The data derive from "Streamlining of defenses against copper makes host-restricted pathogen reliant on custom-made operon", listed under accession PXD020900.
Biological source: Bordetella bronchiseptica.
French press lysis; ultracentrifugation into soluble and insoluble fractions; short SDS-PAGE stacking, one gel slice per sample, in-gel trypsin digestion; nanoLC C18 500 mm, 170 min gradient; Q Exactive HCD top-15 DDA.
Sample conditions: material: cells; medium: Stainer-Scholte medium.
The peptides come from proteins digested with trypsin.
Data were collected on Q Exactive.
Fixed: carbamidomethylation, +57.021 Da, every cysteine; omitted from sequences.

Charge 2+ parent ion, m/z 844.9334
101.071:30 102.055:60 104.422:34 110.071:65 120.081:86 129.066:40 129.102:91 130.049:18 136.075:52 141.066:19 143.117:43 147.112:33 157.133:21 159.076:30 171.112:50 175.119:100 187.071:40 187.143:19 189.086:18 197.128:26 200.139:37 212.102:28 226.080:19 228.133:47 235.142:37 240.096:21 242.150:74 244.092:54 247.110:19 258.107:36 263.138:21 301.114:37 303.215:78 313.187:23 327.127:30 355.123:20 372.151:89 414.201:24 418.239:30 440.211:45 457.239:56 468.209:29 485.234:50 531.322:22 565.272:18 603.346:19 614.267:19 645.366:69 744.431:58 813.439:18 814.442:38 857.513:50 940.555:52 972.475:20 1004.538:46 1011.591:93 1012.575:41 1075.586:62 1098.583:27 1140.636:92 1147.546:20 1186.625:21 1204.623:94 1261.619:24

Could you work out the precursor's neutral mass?
In daltons, 1687.852, from (m/z − 1.00728) × 2.

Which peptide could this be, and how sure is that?
  AGENIEAM[Oxidation]IVNIDRK - very strong, 99%

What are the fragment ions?
y10 (1204.623) | y9-CH4SO (1011.591) | y10-CH4SO (1140.636) | y1-H2O (129.102) | b4 (372.151) | y2 (303.215) | y5 (645.366) | y9 (1075.586) | Imm-E (102.055) | y6 (744.431) | a5 (457.239) | y8-CH4SO (940.555) | y7 (857.513) | b5 (485.234) | y8 (1004.538) | b2 (129.066) | GEN internal (301.114) | b3 (258.107) | y1 (147.112) | y3 (418.239) | a2 (101.071) | b5-NH3 (468.209) | y4 (531.322) | b3-H2O (240.096) | y10-H2O (1186.625) | b4-NH3 (355.123) | b6 (614.267)

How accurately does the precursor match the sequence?
Error -2.4 ppm vs. calculated m/z 844.9354.